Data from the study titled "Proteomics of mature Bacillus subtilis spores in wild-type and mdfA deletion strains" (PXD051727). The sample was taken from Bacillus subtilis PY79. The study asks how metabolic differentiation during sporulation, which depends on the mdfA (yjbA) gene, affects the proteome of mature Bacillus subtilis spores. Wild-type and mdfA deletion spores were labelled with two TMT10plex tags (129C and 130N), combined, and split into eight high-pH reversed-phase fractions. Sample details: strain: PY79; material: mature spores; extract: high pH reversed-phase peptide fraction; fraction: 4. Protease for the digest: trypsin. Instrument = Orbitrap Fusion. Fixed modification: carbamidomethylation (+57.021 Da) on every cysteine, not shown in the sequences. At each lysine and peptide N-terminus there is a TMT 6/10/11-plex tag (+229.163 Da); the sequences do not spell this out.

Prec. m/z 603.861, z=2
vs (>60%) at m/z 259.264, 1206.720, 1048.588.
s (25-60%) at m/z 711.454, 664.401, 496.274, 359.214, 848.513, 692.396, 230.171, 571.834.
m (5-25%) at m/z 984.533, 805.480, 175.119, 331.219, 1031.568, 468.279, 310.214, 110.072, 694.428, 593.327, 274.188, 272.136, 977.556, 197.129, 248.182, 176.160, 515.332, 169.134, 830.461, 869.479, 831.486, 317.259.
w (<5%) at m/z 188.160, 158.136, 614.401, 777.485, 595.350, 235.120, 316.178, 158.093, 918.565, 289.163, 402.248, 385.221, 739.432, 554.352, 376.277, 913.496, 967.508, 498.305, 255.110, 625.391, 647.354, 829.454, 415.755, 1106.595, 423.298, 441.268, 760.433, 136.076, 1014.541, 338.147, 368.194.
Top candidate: EHPVLLNR (firm, 99%)
Molecular formula: C51[13C]4H92N15[15N]O14 | Intensity explained: 58% | Bonds covered: 7 of 7 | Taxon: Bacillus subtilis | Observed mass: 1205.707 Da | Order taken from the database: none
Marked peaks: 1206.720 [prec]; 711.454 [y6]; 664.401 [a4]; 496.274 [b2]; 359.214 [b1]; 848.513 [y7]; 692.396 [b4]; 230.171 [tag ion]; 805.480 [b5]; 175.119 [y1]; 331.219 [a1]; 468.279 [a2]; 310.214 [int(PVL)]; 110.072 [immonium H]; 694.428 [y6-NH3]; 593.327 [b3]; 272.136 [y2-NH3]; 515.332 [y4]; 831.486 [y7-NH3]; 614.401 [y5]; 777.485 [a5]; 595.350 [prec-NH3 2+]; 158.093 [y1-NH3]; 918.565 [b6]; 289.163 [y2]; 402.248 [y3]; 385.221 [y3-NH3]; 498.305 [y4-NH3]; 423.298 [int(PVLL)]